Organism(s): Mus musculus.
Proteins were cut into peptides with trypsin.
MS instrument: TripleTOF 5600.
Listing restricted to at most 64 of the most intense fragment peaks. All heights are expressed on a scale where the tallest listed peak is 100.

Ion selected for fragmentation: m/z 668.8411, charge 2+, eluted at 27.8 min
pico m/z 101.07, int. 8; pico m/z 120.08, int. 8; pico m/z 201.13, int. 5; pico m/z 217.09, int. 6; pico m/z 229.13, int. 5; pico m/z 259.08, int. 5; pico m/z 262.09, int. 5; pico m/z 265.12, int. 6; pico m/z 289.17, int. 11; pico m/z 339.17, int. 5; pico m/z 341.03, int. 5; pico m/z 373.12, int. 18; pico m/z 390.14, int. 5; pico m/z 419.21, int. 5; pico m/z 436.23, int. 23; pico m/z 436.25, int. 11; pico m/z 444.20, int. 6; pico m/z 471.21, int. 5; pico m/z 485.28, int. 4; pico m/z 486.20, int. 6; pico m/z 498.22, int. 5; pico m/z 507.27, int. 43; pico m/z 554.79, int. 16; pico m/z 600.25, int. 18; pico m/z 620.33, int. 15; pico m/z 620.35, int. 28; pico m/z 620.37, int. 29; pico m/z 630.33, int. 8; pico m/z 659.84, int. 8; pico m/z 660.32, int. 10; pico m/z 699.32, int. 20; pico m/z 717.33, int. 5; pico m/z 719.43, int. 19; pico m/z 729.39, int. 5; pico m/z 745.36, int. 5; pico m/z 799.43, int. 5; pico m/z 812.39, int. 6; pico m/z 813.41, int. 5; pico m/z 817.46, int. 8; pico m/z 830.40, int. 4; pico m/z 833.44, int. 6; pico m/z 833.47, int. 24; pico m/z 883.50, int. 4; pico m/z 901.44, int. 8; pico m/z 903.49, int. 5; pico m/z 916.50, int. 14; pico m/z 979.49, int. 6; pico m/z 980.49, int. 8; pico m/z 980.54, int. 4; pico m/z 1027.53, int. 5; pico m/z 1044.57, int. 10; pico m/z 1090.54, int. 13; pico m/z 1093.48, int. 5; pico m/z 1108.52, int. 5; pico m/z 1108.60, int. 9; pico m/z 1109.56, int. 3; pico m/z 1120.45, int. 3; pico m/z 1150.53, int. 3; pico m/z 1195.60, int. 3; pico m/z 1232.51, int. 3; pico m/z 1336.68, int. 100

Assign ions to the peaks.
immonium Q 101.07, immonium F 120.08, a2 201.13, y2 289.17, b3-H2O 339.17, int(QM(+15.99)N) 390.14, y3 436.23, b4-H2O 486.20, y4 507.27, y9^2+ 554.79, b5-H2O 600.25, y5 620.35, precursor-H2O^2+ 659.84, precursor-NH3^2+ 660.32, b6-H2O 699.32, b6 717.33, y6 719.43, b7-H2O 812.39, b7 830.40, y7 833.47, b8 901.44, y8-CH4SO 916.50, y8 980.49

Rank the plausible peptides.
EVQM(+15.99)NVLAFNR (very high, 99%)

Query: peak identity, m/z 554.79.
The ion y9^2+ gives the peak at m/z 554.79; it corresponds to the last 9 residues (QMNVLAFNR), charge 2+.